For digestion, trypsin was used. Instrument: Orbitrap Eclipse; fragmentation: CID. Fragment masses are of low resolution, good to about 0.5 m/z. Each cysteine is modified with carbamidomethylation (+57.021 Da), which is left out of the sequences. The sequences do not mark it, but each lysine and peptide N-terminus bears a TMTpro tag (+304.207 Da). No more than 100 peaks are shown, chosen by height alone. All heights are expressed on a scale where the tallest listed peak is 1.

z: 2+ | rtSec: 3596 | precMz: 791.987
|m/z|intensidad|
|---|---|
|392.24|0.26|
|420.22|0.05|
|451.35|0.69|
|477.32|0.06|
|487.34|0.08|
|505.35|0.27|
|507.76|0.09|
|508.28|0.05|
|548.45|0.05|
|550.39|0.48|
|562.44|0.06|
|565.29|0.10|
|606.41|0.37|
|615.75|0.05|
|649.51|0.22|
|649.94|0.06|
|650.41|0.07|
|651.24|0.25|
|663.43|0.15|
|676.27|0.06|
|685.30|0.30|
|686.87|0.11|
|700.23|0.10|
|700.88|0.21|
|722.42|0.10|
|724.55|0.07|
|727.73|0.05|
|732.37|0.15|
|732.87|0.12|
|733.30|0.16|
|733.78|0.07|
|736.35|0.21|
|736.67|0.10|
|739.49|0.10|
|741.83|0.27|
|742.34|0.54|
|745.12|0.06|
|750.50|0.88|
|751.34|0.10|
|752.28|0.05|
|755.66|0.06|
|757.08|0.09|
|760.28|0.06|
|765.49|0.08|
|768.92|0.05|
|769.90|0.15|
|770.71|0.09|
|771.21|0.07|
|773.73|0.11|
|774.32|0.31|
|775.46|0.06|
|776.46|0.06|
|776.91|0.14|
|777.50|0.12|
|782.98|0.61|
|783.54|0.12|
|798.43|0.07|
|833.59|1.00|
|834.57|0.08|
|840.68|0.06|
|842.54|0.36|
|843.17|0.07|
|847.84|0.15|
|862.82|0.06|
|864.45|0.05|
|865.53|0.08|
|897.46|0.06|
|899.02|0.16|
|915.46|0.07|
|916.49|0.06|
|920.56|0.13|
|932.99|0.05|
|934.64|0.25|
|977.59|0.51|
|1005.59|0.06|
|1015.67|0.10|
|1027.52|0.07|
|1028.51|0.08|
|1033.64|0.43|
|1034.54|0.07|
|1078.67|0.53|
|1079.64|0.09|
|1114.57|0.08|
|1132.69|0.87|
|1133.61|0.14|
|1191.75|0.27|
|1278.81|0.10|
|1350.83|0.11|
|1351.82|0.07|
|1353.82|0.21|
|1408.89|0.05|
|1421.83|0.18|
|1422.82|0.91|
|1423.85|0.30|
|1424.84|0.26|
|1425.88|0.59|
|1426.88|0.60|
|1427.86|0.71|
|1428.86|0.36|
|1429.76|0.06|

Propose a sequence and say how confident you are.
SITGSPSVVK (confidence 99%)

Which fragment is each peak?
392.24 b1
451.35 y1
477.32 a2
487.34 b2-18
505.35 b2
550.39 y2
606.41 b3
649.51 y3
663.43 b4
722.42 a5
732.37 b5-18
750.50 b5
751.34 b5 13C
782.98 parent-18(2+)
833.59 y5
834.57 y5 13C
920.56 y6
934.64 b7
977.59 y7
1005.59 a8
1015.67 b8-18
1033.64 b8
1034.54 b8 13C
1078.67 y8
1079.64 y8 13C
1114.57 b9-18
1132.69 b9
1133.61 b9 13C
1191.75 y9

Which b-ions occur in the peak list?
b1, b2, b3, b4, b5, b7, b8 and b9.

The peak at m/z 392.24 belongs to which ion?
The signal at m/z 392.24 is annotated b1: the first residue (S), charge 1+.